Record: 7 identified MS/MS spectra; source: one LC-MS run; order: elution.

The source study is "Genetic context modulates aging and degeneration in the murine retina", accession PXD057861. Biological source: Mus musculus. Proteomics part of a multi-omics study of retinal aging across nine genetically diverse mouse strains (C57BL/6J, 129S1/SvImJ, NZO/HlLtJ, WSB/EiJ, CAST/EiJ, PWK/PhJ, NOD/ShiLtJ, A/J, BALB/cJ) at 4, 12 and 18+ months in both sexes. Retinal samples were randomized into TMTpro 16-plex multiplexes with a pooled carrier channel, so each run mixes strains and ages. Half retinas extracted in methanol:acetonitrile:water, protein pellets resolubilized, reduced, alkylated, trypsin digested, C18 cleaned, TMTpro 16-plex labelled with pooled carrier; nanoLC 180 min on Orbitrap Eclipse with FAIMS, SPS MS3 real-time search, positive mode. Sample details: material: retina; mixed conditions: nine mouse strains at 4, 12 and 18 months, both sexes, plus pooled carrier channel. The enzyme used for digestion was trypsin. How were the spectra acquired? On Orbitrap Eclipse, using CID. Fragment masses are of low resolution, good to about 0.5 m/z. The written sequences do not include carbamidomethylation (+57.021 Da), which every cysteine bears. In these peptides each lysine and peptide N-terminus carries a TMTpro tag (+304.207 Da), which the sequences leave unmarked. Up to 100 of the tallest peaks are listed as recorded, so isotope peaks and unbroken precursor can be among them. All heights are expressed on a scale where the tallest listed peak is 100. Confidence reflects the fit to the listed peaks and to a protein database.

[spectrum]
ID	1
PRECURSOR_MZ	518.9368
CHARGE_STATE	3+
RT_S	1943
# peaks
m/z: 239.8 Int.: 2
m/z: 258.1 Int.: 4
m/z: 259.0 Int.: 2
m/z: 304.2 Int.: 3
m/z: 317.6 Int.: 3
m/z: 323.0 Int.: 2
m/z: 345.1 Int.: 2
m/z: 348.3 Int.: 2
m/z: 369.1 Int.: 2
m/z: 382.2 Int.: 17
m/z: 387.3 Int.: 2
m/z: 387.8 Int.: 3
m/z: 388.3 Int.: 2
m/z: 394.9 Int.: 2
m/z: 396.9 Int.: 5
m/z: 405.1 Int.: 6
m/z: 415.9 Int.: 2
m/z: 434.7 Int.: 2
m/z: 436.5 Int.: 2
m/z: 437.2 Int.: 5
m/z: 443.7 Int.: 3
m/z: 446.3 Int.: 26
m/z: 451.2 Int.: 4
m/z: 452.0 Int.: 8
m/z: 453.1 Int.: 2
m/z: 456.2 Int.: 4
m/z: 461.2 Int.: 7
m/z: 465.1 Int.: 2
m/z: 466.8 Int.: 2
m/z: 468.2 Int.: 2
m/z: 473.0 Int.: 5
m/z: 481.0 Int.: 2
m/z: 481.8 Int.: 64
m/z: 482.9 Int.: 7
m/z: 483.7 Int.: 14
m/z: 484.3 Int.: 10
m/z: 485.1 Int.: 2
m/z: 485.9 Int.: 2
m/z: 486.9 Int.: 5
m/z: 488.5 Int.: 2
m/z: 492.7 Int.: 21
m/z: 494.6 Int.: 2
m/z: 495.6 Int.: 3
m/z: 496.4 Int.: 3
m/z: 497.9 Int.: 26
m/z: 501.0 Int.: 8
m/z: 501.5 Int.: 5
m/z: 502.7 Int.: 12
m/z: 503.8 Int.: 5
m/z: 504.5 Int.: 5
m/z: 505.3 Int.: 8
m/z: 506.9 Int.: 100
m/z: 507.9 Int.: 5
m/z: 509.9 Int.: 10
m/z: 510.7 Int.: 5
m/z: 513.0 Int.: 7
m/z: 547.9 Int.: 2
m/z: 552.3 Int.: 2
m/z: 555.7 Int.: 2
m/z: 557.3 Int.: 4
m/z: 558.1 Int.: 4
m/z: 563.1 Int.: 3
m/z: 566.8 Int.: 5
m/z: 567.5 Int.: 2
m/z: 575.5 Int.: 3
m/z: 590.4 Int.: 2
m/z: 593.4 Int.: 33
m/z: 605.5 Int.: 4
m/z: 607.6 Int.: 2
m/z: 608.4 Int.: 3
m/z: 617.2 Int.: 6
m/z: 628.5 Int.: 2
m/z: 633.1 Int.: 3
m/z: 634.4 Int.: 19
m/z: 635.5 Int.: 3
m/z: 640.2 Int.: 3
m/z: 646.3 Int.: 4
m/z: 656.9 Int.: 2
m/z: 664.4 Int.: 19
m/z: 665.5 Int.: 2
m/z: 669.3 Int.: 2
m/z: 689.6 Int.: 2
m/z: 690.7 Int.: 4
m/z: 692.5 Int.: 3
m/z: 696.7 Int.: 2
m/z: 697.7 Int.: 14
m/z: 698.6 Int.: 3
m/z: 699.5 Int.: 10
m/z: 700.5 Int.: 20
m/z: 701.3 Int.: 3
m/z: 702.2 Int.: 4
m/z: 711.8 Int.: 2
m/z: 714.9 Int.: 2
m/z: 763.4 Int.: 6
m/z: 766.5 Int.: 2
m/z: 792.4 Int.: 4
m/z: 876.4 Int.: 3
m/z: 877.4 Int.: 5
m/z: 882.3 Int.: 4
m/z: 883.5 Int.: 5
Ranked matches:
  TVEEQASTTER (very high)
Modified residues: only the fixed ones; Elemental formula: C57[13C]7H108N16[15N]2O26; Theoretical neutral mass: 1553.7858 Da; Backbone bonds with an ion: 7 of 10
Labelled peaks: 481.8 = b6^2 | 593.4 = y5 | 446.3 = b5^2 | 664.4 = y6 | 634.4 = b3 | 382.2 = b4^2 | 505.3 = b2 | 763.4 = b4 | 405.1 = y3 | 792.4 = y7 | 635.5 = b3 isotope | 304.2 = y2 | 665.5 = y6 isotope

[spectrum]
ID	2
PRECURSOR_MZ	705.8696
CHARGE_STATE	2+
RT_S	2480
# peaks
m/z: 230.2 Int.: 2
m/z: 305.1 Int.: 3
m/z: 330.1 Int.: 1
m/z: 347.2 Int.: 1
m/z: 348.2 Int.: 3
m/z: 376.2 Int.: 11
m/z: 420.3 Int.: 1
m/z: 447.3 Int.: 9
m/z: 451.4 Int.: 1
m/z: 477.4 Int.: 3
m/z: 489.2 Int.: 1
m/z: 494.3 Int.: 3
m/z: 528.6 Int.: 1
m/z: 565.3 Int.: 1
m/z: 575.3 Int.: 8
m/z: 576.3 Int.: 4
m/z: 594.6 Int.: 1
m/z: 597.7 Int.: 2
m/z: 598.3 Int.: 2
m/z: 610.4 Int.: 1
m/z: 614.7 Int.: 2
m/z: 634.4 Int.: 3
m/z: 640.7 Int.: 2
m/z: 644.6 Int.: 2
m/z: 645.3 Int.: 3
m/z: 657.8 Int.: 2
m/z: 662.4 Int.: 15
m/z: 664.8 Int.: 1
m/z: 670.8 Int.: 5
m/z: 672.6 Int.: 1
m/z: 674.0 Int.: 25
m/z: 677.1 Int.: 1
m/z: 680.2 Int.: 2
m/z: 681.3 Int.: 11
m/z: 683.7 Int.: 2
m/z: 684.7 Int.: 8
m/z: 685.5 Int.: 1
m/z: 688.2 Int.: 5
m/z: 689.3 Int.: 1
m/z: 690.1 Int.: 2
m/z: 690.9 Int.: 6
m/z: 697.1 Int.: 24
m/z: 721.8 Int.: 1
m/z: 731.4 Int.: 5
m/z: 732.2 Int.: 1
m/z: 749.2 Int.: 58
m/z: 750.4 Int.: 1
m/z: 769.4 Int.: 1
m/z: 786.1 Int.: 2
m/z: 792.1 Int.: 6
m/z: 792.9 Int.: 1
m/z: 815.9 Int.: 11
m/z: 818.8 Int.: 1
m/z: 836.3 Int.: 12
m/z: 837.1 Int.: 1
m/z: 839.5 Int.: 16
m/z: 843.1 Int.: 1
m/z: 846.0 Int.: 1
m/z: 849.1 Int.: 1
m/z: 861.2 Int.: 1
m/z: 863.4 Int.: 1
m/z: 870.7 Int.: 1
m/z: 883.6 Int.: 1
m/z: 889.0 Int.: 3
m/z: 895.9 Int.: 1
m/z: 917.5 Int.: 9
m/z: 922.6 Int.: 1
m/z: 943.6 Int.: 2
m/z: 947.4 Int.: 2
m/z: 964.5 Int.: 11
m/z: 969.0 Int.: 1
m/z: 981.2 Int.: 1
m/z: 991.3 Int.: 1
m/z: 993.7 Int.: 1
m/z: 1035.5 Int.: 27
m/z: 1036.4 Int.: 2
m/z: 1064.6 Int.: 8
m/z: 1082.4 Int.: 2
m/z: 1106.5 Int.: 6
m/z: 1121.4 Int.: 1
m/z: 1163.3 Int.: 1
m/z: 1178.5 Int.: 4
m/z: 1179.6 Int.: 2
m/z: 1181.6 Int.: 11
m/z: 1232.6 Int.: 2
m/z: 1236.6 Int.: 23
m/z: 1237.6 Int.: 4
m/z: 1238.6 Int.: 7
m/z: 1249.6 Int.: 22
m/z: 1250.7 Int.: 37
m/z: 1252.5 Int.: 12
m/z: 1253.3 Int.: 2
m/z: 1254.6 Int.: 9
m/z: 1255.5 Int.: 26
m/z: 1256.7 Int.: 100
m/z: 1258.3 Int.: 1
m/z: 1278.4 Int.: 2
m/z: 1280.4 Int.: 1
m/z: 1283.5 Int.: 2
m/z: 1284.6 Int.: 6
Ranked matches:
  AAQSSPAFGDR (very high)
Modified residues: only the fixed ones; Elemental formula: C54[13C]7H96N16[15N]2O20; Theoretical neutral mass: 1409.7224 Da; Backbone bonds with an ion: 7 of 10
Labelled peaks: 749.2 = y7 | 1035.5 = y10 | 697.1 = p-H2O^2 | 1236.6 = b10 | 662.4 = b4 or y6 | 836.3 = y8 | 964.5 = y9 | 376.2 = b1 | 447.3 = b2 | 917.5 = b7 | 575.3 = b3 | 1064.6 = b8 | 1237.6 = b10 isotope | 348.2 = a1 | 494.3 = y4 | 634.4 = a4 | 947.4 = y9-NH3 | 1036.4 = y10 isotope | 750.4 = y7 isotope

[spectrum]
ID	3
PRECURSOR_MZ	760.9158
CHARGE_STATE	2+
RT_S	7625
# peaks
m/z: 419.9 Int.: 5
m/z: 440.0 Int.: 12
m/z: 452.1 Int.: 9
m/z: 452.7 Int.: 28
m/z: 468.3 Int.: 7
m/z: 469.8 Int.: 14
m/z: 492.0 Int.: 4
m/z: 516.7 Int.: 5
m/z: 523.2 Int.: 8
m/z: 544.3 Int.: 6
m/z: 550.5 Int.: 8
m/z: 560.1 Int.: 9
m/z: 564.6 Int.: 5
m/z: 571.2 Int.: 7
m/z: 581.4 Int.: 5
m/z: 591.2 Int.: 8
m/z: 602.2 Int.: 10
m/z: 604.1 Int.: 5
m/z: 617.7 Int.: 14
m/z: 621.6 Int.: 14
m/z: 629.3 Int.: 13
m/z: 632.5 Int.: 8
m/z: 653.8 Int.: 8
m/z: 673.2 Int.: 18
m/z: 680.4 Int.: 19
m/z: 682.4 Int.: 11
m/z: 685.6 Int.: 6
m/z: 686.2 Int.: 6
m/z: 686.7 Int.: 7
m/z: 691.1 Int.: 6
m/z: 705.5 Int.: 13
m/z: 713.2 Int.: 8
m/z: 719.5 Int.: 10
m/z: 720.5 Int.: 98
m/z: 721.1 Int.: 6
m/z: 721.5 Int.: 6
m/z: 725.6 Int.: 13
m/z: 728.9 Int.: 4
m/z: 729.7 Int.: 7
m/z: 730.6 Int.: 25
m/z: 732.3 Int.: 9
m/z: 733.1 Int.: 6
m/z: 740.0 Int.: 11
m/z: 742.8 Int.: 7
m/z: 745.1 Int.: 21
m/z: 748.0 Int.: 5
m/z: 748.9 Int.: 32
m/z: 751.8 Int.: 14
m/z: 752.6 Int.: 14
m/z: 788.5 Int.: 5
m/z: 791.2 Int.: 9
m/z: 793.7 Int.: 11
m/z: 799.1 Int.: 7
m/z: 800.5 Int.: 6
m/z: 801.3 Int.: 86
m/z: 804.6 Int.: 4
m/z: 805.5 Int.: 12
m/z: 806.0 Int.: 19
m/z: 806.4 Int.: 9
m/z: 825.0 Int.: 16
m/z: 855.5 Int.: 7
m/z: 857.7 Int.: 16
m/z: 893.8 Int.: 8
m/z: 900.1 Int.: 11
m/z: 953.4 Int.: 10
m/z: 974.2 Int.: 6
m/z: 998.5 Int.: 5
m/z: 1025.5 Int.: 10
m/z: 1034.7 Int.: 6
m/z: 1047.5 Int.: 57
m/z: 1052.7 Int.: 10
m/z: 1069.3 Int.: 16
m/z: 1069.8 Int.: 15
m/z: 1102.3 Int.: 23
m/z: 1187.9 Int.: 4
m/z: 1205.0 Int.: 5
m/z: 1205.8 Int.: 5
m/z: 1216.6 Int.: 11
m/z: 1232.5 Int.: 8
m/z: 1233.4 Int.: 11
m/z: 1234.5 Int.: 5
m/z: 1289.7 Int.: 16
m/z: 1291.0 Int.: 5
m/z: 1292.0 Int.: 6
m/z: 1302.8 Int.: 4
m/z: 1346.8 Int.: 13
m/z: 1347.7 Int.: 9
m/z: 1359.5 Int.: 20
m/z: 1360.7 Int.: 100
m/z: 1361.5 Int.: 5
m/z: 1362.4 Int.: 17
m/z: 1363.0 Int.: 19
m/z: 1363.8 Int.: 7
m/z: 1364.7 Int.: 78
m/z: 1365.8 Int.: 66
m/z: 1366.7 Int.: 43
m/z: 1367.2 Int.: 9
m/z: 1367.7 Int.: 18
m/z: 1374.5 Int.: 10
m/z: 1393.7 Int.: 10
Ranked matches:
  FAYDVFWLR (very high)
Modified residues: only the fixed ones; Elemental formula: C70[13C]7H106N14[15N]2O16; Theoretical neutral mass: 1519.8148 Da; Backbone bonds with an ion: 6 of 8
Labelled peaks: 720.5 = y5 | 801.3 = b4 | 1047.5 = b6 | 1069.3 = y8 | 621.6 = y4 | 751.8 = p-H2O^2 | 1346.8 = b8 | 452.1 = b1 | 1347.7 = b8 isotope | 523.2 = b2 | 998.5 = y7

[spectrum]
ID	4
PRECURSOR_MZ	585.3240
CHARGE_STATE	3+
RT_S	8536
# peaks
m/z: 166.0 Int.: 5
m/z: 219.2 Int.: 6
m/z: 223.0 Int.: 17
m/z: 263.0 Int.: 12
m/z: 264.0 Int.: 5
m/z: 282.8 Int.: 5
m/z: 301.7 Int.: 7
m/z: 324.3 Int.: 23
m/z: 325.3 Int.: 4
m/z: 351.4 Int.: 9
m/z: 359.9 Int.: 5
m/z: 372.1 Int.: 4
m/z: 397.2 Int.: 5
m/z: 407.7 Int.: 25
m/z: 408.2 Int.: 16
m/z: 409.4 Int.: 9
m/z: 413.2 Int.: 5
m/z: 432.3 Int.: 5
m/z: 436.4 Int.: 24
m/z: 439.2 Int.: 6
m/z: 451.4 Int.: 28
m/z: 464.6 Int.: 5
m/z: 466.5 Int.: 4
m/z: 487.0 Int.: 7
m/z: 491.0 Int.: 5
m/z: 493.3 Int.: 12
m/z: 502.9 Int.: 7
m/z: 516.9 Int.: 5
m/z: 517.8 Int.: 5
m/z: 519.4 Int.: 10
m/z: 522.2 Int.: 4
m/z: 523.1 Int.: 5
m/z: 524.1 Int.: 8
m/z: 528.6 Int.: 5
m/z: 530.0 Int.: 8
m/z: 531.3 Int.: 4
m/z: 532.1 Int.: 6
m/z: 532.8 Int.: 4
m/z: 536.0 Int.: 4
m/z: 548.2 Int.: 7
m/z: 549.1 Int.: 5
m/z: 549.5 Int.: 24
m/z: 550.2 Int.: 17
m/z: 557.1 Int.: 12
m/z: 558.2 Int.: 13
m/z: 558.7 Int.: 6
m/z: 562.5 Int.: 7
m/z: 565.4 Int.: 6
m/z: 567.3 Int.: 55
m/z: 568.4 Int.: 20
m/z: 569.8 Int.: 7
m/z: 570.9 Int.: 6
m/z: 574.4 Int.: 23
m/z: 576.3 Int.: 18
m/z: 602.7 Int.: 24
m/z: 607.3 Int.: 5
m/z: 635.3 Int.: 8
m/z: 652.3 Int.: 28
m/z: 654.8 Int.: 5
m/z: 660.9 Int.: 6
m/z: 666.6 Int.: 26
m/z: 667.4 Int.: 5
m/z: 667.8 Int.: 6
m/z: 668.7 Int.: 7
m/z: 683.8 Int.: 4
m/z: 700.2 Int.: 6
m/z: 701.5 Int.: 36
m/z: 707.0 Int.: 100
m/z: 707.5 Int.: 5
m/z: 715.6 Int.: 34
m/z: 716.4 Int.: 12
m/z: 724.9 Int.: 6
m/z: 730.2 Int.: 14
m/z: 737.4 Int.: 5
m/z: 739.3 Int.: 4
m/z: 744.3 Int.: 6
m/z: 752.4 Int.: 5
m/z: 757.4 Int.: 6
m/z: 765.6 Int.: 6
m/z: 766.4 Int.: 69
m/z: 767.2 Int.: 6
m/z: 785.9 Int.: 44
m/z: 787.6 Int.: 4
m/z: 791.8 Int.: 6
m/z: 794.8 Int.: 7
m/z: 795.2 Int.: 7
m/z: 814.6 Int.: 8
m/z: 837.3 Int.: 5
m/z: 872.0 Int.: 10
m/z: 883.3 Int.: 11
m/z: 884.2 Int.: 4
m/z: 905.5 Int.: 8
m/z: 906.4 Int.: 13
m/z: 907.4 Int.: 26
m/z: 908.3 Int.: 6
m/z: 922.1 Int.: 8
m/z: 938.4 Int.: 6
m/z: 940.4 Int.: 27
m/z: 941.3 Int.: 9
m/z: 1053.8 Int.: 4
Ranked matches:
  LIAVIGDEDTVTGF (high)
Modified residues: only the fixed ones; Elemental formula: C73[13C]7H129N15[15N]2O26; Theoretical neutral mass: 1752.9470 Da; Backbone bonds with an ion: 8 of 13
Labelled peaks: 707.0 = b11-H2O^2 | 766.4 = b12^2 | 785.9 = b13-H2O^2 | 701.5 = b4 | 715.6 = b11^2 | 940.4 = y9 | 666.6 = b10^2 | 549.5 = b8-H2O^2 | 324.3 = y3 | 574.4 = a3 | 223.0 = y2 | 883.3 = y8 | 941.3 = y9 isotope | 351.4 = b4^2 | 814.6 = b5 | 524.1 = y5 | 884.2 = y8 isotope | 531.3 = b2

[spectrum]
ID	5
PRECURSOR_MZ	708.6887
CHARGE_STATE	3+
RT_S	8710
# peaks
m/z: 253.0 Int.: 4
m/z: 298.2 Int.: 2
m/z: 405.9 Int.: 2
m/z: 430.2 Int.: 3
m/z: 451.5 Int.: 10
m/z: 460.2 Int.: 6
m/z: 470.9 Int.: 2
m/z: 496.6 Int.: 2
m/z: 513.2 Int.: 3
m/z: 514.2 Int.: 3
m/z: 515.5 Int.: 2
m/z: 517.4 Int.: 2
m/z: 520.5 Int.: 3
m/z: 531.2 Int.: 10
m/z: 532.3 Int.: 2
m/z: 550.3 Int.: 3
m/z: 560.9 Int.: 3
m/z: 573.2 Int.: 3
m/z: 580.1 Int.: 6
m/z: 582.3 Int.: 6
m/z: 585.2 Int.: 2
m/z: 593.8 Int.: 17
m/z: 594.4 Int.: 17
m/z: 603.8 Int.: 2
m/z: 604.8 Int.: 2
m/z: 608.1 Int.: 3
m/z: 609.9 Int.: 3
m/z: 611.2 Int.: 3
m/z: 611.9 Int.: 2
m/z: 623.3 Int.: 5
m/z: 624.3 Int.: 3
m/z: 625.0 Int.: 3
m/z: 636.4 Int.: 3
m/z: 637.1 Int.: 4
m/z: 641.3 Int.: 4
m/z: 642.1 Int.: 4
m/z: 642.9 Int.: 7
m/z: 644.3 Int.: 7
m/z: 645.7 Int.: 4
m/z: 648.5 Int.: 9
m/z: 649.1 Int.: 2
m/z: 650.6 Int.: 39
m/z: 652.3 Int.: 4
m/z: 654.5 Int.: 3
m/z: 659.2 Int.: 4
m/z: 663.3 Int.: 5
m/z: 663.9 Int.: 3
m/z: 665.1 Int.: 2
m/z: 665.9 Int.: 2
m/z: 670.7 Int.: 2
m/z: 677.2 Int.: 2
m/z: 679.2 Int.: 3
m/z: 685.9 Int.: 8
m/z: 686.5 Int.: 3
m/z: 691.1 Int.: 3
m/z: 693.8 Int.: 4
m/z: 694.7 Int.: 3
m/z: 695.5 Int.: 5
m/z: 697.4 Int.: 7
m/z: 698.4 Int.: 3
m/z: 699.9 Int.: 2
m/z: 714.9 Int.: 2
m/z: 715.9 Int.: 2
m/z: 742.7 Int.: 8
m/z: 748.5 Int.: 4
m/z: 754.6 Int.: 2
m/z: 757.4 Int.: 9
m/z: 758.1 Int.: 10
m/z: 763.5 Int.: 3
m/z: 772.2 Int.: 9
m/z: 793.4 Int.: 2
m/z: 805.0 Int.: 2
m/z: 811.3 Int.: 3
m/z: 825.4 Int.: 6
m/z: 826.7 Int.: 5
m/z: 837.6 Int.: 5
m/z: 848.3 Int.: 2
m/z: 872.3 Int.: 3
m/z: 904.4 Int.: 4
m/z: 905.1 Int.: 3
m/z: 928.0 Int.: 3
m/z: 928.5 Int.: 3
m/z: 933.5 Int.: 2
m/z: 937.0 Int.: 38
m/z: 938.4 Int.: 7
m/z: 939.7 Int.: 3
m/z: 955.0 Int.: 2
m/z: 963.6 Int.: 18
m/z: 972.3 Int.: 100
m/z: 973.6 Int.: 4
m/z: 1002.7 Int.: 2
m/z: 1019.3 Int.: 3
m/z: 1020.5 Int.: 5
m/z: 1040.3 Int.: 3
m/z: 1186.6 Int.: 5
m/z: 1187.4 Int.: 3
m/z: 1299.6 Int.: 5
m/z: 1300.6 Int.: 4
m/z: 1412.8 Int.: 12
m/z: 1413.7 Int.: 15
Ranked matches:
  SGTIFDNFLITNDEAY (high)
Modified residues: only the fixed ones; Elemental formula: C90[13C]7H143N19[15N]2O32; Theoretical neutral mass: 2123.0384 Da; Backbone bonds with an ion: 8 of 15
Labelled peaks: 972.3 = b15^2 | 650.6 = b9^2 | 937.0 = b14^2 | 593.8 = b8^2 | 1412.8 = b10 | 757.4 = b11^2 | 938.4 = y8 | 825.4 = y7 | 1299.6 = b9 | 663.3 = b4 | 1186.6 = b8 | 1300.6 = b9 isotope | 253.0 = y2 | 1187.4 = b8 isotope | 550.3 = b3

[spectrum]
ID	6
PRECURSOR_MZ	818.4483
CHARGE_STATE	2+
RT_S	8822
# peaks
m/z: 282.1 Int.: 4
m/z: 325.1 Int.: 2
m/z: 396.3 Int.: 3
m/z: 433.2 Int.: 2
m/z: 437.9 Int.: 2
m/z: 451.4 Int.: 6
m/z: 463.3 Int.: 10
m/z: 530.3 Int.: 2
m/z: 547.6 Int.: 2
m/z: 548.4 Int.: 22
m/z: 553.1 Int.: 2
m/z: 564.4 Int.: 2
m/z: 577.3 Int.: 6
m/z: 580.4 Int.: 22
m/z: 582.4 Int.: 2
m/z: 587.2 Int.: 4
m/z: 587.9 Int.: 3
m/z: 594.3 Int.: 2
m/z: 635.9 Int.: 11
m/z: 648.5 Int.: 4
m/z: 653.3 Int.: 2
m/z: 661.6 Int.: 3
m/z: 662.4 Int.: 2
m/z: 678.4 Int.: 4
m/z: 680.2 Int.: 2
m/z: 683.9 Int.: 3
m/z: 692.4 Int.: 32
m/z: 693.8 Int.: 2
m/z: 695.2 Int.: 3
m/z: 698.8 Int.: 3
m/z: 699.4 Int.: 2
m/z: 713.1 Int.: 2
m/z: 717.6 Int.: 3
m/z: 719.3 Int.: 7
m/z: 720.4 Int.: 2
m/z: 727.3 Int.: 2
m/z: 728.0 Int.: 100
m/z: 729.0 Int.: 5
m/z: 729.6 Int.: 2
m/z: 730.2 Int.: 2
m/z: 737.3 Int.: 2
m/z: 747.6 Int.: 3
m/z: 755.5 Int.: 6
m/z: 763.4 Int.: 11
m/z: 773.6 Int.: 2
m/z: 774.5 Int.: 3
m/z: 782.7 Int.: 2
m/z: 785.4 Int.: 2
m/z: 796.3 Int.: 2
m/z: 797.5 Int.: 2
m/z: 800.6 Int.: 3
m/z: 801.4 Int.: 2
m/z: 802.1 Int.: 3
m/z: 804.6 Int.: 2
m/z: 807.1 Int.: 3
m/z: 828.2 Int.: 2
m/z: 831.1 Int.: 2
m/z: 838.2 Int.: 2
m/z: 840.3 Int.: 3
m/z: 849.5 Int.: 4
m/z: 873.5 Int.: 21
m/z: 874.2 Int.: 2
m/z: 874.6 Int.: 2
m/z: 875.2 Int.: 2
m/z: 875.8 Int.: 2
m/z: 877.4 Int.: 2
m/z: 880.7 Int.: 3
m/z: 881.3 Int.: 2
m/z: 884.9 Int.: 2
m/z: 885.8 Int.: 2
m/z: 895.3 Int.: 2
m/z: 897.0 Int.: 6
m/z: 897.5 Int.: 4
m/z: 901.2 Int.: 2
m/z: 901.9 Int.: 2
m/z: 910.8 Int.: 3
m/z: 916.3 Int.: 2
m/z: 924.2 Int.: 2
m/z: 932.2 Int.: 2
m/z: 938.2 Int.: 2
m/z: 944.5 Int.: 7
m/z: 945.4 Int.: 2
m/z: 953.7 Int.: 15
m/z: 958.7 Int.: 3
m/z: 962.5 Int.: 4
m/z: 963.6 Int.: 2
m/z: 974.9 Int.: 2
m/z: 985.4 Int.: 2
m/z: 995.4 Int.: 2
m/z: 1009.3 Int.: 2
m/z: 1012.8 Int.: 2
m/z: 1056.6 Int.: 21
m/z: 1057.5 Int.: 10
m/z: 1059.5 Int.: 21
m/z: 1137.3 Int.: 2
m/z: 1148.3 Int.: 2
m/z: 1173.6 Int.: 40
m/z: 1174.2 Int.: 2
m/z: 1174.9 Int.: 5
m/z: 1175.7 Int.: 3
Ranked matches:
  GAFPPVWNPLAY (very high)
Modified residues: only the fixed ones; Elemental formula: C75[13C]7H115N15[15N]2O18; Theoretical neutral mass: 1634.8782 Da; Backbone bonds with an ion: 5 of 11
Labelled peaks: 1173.6 = b8 | 580.4 = b3 | 1059.5 = b7 | 1056.6 = y9 | 873.5 = b6 | 763.4 = y6 | 1057.5 = y9 isotope | 463.3 = y4 | 577.3 = y5 | 774.5 = b5

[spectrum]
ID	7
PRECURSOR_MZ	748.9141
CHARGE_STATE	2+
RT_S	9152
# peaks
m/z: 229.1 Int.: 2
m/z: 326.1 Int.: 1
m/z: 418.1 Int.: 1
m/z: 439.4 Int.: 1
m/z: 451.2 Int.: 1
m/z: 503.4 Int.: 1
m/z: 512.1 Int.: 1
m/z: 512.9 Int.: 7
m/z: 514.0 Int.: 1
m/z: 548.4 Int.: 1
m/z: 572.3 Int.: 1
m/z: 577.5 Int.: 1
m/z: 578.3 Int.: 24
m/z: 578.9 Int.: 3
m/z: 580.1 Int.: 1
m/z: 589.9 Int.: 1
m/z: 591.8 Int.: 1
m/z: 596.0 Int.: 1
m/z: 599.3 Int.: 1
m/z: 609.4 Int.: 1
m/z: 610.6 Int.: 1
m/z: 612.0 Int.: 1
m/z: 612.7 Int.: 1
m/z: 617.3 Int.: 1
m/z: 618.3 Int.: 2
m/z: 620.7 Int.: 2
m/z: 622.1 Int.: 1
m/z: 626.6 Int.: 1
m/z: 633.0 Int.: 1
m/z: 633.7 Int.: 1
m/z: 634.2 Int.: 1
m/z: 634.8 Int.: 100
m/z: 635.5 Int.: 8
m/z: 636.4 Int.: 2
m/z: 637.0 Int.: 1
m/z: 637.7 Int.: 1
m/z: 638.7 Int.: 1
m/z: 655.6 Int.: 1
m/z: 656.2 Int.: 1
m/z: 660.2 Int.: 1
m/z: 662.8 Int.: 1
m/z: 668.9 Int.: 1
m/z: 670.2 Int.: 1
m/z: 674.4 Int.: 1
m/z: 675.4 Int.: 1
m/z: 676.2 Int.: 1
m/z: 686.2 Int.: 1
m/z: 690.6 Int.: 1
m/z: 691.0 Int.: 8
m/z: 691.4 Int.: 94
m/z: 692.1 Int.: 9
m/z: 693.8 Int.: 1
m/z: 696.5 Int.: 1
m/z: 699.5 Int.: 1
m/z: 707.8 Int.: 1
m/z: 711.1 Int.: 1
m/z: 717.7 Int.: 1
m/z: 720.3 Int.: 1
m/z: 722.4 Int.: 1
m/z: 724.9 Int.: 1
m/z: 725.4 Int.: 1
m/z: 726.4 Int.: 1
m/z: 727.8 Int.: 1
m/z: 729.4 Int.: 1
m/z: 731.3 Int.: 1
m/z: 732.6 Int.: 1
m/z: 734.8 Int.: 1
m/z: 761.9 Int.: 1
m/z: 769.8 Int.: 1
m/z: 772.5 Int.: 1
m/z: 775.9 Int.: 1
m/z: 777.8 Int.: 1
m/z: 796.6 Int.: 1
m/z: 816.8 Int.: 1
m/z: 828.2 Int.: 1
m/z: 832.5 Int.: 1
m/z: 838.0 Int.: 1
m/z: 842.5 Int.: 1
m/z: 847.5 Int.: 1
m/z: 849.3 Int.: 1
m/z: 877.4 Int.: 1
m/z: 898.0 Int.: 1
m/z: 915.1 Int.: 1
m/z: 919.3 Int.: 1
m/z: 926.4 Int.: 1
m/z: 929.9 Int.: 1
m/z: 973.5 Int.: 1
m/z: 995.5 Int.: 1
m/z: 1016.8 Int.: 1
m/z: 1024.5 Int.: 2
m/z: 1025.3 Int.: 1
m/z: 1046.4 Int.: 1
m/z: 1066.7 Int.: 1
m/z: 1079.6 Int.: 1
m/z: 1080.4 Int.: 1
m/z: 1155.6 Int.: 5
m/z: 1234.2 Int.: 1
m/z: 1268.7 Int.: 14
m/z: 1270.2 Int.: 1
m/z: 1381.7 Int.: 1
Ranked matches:
  LAMQEFMILP (high)
Modified residues: only the fixed ones; Elemental formula: C63[13C]7H114N12[15N]2O17S2; Theoretical neutral mass: 1495.8103 Da; Backbone bonds with an ion: 3 of 9
Labelled peaks: 1268.7 = b8 | 512.9 = b6^2 | 1155.6 = b7 | 1024.5 = b6 | 1025.3 = b6 isotope